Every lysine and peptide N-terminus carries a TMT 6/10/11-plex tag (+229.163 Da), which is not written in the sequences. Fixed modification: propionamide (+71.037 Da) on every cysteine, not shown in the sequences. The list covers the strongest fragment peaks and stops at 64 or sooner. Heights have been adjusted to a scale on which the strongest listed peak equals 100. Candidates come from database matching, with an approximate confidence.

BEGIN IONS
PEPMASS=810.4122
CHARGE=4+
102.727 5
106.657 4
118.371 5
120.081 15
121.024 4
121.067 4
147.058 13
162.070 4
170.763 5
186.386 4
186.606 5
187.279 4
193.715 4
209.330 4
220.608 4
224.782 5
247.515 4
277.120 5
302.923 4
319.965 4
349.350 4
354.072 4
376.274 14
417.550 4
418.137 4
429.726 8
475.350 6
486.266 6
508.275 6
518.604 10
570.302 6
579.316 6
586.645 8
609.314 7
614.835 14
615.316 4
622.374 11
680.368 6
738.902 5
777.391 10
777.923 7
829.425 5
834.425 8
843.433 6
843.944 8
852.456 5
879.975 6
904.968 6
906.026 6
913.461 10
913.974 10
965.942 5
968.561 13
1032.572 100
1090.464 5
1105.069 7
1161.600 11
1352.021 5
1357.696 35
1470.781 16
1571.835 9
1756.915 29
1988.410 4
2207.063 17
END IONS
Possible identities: {"AYHEQLSVAEITNACFEPANQM(+15.99)VK": "99%"}
Chemical formula: C136[13C]8H226N34[15N]2O44S2; Monoisotopic mass: 3237.6204 Da; Error: -0.2 ppm; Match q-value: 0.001
What each peak is: y1 (376.274); y2 (475.350); y3 (622.374); y7 (1032.572); y8 (1161.600); y11 2+ (777.391); b5 2+ (429.726); b6 2+ (486.266); b8 2+ (579.316); b9 2+ (614.835); b10 (1357.696); b11 (1470.781); b12 (1571.835); b13 2+ (843.433); b14 (1756.915); b17 (2207.063); y7-NH3 2+ (508.275); b8-H2O 2+ (570.302); b13-H2O 2+ (834.425); FE internal (277.120); imm. F (120.081)

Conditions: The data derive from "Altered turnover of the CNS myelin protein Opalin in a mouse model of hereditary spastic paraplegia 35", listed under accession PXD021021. Source organism: Mus musculus. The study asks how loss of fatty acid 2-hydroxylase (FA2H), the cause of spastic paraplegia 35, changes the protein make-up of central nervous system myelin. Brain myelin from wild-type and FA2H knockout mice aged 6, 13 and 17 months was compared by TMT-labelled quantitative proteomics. Experimental condition: material: brain myelin; mixed conditions: wild type and FA2H knockout at 6, 13 and 17 months. The protease used was trypsin. The experiment used LTQ Orbitrap Velos as its mass spectrometer. Fragments with a clear isotope pattern were recalculated as singly charged ions.